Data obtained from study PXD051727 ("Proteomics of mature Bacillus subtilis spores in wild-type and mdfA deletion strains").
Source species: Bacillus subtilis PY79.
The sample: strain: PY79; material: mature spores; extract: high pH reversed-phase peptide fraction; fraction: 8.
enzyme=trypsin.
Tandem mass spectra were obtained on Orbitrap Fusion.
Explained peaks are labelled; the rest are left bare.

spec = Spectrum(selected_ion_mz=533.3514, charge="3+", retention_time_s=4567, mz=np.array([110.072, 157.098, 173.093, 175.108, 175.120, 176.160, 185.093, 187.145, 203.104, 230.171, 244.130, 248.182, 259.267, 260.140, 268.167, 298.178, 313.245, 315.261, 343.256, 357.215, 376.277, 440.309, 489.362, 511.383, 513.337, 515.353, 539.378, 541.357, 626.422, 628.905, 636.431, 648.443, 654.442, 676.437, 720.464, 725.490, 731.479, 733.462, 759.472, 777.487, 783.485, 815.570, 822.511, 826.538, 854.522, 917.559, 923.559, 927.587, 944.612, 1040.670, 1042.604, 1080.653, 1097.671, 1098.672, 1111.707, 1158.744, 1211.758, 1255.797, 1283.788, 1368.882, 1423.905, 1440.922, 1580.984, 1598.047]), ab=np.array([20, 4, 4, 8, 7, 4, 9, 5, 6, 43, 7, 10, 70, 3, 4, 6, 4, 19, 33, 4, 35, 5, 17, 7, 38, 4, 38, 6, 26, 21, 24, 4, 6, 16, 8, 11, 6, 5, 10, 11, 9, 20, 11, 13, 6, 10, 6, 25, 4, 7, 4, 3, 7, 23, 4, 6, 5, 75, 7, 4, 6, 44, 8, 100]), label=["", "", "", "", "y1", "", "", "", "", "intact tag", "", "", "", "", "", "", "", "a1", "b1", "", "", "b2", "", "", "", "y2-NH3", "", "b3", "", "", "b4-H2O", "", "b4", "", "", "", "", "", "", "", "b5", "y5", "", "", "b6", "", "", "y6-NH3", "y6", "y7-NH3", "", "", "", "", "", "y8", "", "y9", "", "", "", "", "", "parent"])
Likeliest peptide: (tmt)-IPTLEAVLK(tmt)R
Probability: 0.99
Other possibilities: none found
Modified residues: a TMT 6/10/11-plex tag on the N-terminus and a TMT 6/10/11-plex tag on K9 | Mass error: -0.6 ppm | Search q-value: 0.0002 | Observed mass: 1597.032 Da | Stretches of unproven order: V7-K9
Apparently also in the isolation window: (tmt)-IPVHTWFIK(tmt), 3+, precursor 533.66. Ions: y1 = 376.277, y2 = 489.362, b3 = 539.378, b4 = 676.437, b5 = 777.487, y4 = 822.511, y5 = 923.559